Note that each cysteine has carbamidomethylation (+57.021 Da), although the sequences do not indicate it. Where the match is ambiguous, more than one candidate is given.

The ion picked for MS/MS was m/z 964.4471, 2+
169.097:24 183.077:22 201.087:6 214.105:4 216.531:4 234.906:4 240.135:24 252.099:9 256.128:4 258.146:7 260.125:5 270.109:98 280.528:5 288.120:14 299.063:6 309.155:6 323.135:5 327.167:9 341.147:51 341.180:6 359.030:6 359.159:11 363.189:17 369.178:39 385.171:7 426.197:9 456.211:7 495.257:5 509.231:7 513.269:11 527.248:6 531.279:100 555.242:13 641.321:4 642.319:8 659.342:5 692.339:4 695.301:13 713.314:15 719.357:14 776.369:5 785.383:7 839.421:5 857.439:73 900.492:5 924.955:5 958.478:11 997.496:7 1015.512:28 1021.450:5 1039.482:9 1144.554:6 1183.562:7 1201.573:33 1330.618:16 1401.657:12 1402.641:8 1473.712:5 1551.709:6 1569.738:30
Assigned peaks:
169.10  int AP
183.08  b2-H2O
201.09  b2
240.14  int APA
256.13  int SAP
258.15  y2-H2O
260.13  a3
270.11  b3-H2O
288.12  b3
309.16  int PTQ-H2O
327.17  int PTQ
341.15  b4-H2O
359.16  b4
363.19  y3
369.18  int PAAE
385.17  int EGTP
426.20  int PAAEG
456.21  b5
495.26  int PTQPA
513.27  y5-H2O
527.25  b6
531.28  y5
555.24  int PAAEGE
641.32  y6-H2O
642.32  y6-NH3
659.34  y6
776.37  y16-H2O²⁺
785.38  y16²⁺
839.42  y8-H2O
857.44  y8
958.48  y9
997.50  y10-H2O
1015.51  y10
1144.55  y11
1183.56  y12-H2O
1201.57  y12
1330.62  y13
1401.66  y14
1569.74  y16
Call: (+42.01)-SASAPAAEGEGTPTQPASEK (prob. 99%)
Elemental formula: C79H126N22O34 | Calculated mass: 1926.8807 Da | Bonds covered: 14 of 19 | Protein's organism: Homo sapiens | Observed mass: 1926.880 Da | Order not shown by the fragments: S1-A2, P13-T14, P16-A17, S18-K20

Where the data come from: The material is from Homo sapiens. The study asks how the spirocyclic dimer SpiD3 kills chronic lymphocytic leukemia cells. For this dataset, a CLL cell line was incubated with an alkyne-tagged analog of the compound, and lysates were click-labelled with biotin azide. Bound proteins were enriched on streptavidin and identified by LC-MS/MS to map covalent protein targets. Conditions of this sample: strain: OSU-CLL; material: cells; treatment: alkyne-tagged analog 19; time: 2 h; extract: click-chemistry biotin azide streptavidin pull-down, tryptic digest. The proteins were cleaved with trypsin. Instrument = Orbitrap Fusion Lumos; fragmentation = HCD.